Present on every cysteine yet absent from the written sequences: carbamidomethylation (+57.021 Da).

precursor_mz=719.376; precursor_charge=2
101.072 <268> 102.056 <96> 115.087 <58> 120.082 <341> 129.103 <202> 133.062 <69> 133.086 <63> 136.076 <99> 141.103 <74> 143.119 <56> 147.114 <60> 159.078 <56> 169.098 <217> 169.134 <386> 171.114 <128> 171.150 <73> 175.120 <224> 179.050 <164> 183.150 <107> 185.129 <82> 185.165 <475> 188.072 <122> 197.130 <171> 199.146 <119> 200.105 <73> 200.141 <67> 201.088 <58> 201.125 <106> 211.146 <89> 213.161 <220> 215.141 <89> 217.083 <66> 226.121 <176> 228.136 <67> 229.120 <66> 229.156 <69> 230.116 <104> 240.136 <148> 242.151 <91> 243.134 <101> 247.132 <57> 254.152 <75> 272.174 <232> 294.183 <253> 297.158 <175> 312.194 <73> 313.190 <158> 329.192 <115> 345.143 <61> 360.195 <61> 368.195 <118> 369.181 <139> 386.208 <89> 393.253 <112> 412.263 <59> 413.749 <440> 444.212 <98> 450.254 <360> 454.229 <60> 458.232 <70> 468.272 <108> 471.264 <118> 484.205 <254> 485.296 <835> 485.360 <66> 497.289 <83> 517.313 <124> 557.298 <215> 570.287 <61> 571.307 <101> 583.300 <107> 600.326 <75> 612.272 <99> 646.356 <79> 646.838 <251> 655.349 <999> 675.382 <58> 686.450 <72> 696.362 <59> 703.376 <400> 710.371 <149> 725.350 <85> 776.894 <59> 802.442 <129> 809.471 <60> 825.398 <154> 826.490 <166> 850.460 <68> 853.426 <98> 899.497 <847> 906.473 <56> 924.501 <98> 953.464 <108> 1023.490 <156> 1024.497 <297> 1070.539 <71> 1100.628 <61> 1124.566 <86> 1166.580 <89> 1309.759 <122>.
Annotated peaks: 175.12 [y(1)]; 272.17 [y(2)]; 485.30 [y(4)]; 600.33 [y(5)]; 826.49 [y(7)]; 413.75 [y(7)++]; 471.26 [y(8)++]; 571.31 [y(10)++]; 655.35 [y(12)++]; 226.12 [b(3)]; 297.16 [b(4)]; 368.20 [b(5)]; 612.27 [b(7)]; 725.35 [b(8)]; 953.46 [b(10)]; 1166.58 [b(12)]; 468.27 [y(4)-NH3]; 583.30 [y(5)-NH3]; 809.47 [y(7)-NH3]; 924.50 [y(8)-NH3]; 1124.57 [y(10)-NH3]; 646.84 [y(12)-NH3++]; 101.07 [a(2)]; 710.37 [precursor-H2O++]; 240.14 [int(APA)]; 369.18 [int(PAAE)]; 484.21 [int(PAAED)]; 102.06 [Imm-E]
Best candidate: GAPAAEDLIDGRPR (confident)
Modified residues: none
Chemical formula: C60H100N20O21
Calculated monoisotopic mass: 1436.7372 Da
Matched intensity: 38%
Bonds covered: 11 of 13
Precursor neutral mass: 1436.737 Da
Order not shown by the fragments: G1-A2, G11-R12

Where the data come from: The sample under study is from Marchantia polymorpha. The study sets up miniTurbo-based proximity biotin labelling in the liverwort Marchantia polymorpha, using the plasma membrane SNARE proteins MpSYP12A and MpSYP13B as baits. Streptavidin pulldowns are compared with a Myc co-immunoprecipitation approach to identify candidate interactors of each SNARE. Protein cleavage by trypsin. MS/MS on Q Exactive, fragmentation by HCD.